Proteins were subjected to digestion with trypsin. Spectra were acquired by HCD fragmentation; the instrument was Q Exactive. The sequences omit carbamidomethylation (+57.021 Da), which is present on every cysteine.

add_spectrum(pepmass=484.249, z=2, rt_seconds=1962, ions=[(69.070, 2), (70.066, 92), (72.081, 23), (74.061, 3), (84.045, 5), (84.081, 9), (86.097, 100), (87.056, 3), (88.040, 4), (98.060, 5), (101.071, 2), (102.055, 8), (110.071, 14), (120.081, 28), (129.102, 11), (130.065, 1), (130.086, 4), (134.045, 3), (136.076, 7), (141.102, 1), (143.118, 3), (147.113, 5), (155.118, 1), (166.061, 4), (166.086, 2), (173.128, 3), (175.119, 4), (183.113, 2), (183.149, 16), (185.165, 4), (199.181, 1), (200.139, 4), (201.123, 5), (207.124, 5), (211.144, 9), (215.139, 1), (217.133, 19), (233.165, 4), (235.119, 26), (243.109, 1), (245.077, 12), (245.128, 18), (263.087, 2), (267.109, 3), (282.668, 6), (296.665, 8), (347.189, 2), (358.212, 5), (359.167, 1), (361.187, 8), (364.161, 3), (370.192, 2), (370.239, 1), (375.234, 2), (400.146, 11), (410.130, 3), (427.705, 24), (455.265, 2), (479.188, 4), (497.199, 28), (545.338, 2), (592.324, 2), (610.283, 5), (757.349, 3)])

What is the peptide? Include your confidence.
- LPFIPHED	confident

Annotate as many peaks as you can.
[(134.05, "y1"), (263.09, "y2"), (400.15, "y3"), (497.20, "y4"), (610.28, "y5"), (757.35, "y6"), (427.71, "y7++"), (211.14, "b2"), (358.21, "b3"), (245.08, "y2-H2O"), (479.19, "y4-H2O"), (183.15, "a2"), (207.12, "int. PH-CO"), (217.13, "int. PF-CO"), (235.12, "int. PH"), (245.13, "int. PF"), (267.11, "int. HE"), (364.16, "int. PHE"), (455.27, "int. PFIP"), (592.32, "int. PFIPH"), (70.07, "imm P"), (84.05, "imm E-H2O"), (86.10, "imm L/I"), (88.04, "imm D"), (102.06, "imm E"), (110.07, "imm H"), (120.08, "imm F")]